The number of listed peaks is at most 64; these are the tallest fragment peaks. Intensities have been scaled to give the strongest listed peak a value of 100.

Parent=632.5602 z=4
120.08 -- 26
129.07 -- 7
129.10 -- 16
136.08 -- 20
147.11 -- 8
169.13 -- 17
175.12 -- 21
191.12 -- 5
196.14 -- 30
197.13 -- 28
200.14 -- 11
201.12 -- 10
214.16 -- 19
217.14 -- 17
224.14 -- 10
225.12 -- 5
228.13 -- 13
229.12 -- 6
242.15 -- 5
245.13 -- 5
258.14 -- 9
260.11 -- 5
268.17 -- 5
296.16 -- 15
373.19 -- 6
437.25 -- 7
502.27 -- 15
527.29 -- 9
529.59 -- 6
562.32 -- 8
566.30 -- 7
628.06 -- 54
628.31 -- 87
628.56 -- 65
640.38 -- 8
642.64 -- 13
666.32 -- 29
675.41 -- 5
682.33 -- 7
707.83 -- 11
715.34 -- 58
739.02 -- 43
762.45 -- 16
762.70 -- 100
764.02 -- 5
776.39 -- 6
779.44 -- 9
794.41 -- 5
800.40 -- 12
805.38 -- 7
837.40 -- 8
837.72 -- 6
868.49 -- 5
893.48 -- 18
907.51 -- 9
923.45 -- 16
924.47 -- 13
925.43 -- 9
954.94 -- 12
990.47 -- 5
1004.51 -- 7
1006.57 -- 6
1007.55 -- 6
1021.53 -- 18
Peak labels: F immonium 120.08; Y immonium 136.08; y1 175.12; int(EV-CO) 201.12; a2 214.16; b2-H2O 224.14; b2-NH3 225.12; int(EV) 229.12; b2 242.15; b3-NH3 296.16; y3 437.25; y4 566.30; precursor-H2O⁴⁺ 628.06; precursor-NH3⁴⁺ 628.31; precursor-NH3⁴⁺+i 628.56; y15³⁺ 642.64; y16³⁺ 666.32; y11²⁺ 707.83; y17³⁺ 715.34; y18³⁺ 739.02; y19³⁺ 762.70; y6-H2O 776.39; y6 794.41; y20³⁺ 800.40; y7 923.45; y15-NH3²⁺ 954.94
Proposed peptide: QLAAFAPREEGRYDEEVEVYR
Assignment confidence: 99%
Monoisotopic mass: 2526.2139 Da
Precursor mass error: -0.9 ppm
Share of listed intensity explained: 63%
Backbone bonds with an ion: 12 of 20
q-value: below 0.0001
From protein: Transmembrane protein 201 (TMEM201, Q5SNT2)
Order not shown by the fragments: P7-E10, G11-D14, E16-V17, V19-Y20

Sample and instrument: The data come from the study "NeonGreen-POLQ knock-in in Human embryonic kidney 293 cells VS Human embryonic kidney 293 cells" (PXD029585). The sample comes from Homo sapiens. Recorded for this sample: strain: HEK-293T; material: nuclear extract; extract: mNeonGreen-Trap immunoprecipitation. Peptides were produced with trypsin as the protease. Spectra were recorded on Orbitrap Exploris 480 using HCD fragmentation.